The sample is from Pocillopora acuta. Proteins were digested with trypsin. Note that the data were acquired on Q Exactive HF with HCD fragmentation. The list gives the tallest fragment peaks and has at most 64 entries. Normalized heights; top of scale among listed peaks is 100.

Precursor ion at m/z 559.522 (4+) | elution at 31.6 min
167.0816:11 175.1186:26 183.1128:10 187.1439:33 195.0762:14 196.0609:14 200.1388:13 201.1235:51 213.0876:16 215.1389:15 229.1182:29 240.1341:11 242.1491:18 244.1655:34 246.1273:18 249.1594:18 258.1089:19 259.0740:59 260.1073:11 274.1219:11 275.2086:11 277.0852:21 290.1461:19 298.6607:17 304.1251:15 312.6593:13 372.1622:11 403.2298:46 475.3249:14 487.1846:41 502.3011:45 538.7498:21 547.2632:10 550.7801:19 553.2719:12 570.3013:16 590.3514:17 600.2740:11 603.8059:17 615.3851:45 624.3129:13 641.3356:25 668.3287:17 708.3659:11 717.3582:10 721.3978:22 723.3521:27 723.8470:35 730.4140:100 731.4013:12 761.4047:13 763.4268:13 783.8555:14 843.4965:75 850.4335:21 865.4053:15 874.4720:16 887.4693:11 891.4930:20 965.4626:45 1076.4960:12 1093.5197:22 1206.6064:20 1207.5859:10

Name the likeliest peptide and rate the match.
AKQNQAMQELQDEMDSLKK
How sure: confident

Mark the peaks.
b2-NH3 183.1128
b2 200.1388
y2 275.2086
b6-NH3++ 312.6593
y4 475.3249
y9-NH3++ 538.7498
y9++ 547.2632
b5-NH3 553.2719
b5 570.3013
y5 590.3514
y10++ 603.8059
b6-NH3 624.3129
b6 641.3356
y11++ 668.3287
y6 721.3978
y12-H2O++ 723.3521
y12-NH3++ 723.8470
y7 850.4335
y8 965.4626
y9-NH3 1076.4960
y9 1093.5197
y10 1206.6064
Likely interfering peptide: EM(+15.99)IDLVLDR [z=2] - y1 175.1186, b2 277.0852, y2 290.1461, y3 403.2298, y4 502.3011, y5 615.3851, y6 730.4140, y7 843.4965